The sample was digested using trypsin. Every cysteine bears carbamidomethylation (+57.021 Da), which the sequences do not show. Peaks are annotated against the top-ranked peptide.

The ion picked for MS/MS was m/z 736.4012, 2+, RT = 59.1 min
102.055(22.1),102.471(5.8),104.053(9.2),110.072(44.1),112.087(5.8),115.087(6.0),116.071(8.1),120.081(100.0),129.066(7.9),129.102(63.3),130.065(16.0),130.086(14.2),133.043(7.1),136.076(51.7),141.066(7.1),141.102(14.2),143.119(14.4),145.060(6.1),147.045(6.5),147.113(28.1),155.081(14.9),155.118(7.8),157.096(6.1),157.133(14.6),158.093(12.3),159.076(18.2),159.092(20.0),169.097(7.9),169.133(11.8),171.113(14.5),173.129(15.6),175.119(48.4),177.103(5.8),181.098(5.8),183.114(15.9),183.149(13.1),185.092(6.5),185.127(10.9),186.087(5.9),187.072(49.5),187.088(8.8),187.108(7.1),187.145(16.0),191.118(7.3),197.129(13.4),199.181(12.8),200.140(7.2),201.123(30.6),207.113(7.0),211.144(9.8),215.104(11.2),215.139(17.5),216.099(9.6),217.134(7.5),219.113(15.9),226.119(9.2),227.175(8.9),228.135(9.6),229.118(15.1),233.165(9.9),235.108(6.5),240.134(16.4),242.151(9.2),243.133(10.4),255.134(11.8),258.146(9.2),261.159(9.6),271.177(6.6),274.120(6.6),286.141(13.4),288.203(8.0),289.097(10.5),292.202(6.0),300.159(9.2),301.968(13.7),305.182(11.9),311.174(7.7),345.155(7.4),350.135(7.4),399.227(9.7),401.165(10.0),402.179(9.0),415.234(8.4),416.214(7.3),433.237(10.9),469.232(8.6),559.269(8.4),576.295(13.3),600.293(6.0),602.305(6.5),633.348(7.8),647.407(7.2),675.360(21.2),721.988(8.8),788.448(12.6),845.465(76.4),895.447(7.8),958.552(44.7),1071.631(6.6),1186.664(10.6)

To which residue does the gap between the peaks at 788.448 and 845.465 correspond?
With a residue mass of 57.021, glycine (G) matches the gap of 57.017.

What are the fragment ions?
175.119,y1 +R
288.203,y2 +L
576.295,y4 +CQ
675.360,y5 +V
788.448,y6 +I
845.465,y7 +G
958.552,y8 +L
1071.631,y9 +I
1186.664,y10 +D
187.072,b2 +GE
286.141,b3 +V
401.165,b4 +D
158.093,y1-NH3
271.177,y2-NH3
559.269,y4-NH3
159.076,a2
258.146,a3
399.227,int DILG
402.179,int CQL
102.055,imm E
112.087,imm R-NH3
133.043,imm C(cam)

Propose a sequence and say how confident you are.
GEVDILGIVCQLR - near certain

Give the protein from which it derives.
Tyrosine-protein phosphatase non-receptor type 7 (Ptpn7, Q8BUM3), residues 314 to 326.

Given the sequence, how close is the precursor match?
A theoretical m/z of 736.4005 puts the error at +0.9 ppm.